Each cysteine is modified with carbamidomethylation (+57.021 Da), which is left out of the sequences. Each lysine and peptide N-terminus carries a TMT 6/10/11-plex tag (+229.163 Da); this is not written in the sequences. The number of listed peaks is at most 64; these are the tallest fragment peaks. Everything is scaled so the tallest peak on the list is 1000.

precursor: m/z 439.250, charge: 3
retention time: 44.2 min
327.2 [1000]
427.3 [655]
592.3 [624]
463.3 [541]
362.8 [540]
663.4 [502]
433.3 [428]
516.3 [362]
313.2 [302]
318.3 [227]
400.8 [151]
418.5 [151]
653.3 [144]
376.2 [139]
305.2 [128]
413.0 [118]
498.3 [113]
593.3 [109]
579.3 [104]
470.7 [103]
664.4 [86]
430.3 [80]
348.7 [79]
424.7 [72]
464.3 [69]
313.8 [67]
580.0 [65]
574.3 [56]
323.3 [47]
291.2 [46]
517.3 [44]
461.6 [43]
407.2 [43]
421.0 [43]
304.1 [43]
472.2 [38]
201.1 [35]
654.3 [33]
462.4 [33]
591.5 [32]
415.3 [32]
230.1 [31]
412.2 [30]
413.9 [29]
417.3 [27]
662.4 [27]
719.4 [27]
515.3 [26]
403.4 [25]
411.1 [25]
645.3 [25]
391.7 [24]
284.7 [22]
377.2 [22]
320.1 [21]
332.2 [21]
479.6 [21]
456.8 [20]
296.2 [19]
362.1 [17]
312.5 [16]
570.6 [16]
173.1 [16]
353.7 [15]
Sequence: NATHAESK
Probability: 99%
Alternatives: n/a
Calculated mass: 1314.7298 Da
Explained intensity: 75%
Ion assignments: 376.2 y(1); 463.3 y(2); 592.3 y(3); 663.4 y(4); 332.2 y(4)(2+); 400.8 y(5)(2+); 415.3 b(2); 516.3 b(3); 653.3 b(4); 327.2 b(4)(2+); 362.8 b(5)(2+); 427.3 b(6)(2+); 470.7 b(7)(2+); 574.3 y(3)-18; 498.3 b(3)-18; 318.3 b(4)-18(2+); 433.3 precursor-18(3+); 377.2 y(1) isotope; 464.3 y(2) isotope; 517.3 b(3) isotope; 593.3 y(3) isotope; 654.3 b(4) isotope; 664.4 y(4) isotope

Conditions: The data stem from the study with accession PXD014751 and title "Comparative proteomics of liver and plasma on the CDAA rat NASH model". The sample was sourced from Rattus norvegicus. The sample: strain: Han Wistar (RjHan:WI); time: 12 weeks on diet; diet: CDAA and CSAA animals mixed in one TMT plex. Enzyme: trypsin. Instrument used: Orbitrap Fusion Lumos. Fragmentation used: CID. Fragment m/z values are accurate only to about 0.5.